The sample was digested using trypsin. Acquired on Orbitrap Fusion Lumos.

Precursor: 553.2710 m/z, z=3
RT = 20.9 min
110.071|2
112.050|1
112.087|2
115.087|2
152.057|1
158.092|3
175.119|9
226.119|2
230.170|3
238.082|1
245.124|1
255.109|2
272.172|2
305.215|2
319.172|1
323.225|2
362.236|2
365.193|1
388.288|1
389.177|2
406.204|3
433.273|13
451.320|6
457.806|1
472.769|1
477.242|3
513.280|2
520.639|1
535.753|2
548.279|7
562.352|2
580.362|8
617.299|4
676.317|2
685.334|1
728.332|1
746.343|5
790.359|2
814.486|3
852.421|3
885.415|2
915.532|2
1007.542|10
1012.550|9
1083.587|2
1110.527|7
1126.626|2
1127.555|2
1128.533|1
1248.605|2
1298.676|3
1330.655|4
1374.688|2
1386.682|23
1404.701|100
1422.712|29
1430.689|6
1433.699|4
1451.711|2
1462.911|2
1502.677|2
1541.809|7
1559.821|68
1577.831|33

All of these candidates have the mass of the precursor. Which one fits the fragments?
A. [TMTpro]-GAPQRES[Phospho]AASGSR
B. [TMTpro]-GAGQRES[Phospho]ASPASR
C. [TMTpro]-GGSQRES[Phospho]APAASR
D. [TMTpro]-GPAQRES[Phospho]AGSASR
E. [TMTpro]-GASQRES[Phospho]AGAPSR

Selected: A, [TMTpro]-GAPQRES[Phospho]AASGSR. Matching b and y ions: 9 for A, 4 for B, 2 for C, 6 for D and 3 for E.

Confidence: confident
Ions assigned:
imm(R-NH3) 112.09
y1-NH3 158.09
y1 175.12
y2-NH3 245.12
cleaved tag 305.22
y3 319.17
b1 362.24
y4-NH3 389.18
y4 406.20
b2 433.27
y5 477.24
y6 548.28
y7-H3PO4 617.30
y8-H3PO4 746.34
b5 814.49
b7-H3PO4 1012.55
b8-H3PO4 1083.59
b7 1110.53
y11-H3PO4 1127.56
b11-H3PO4 1298.68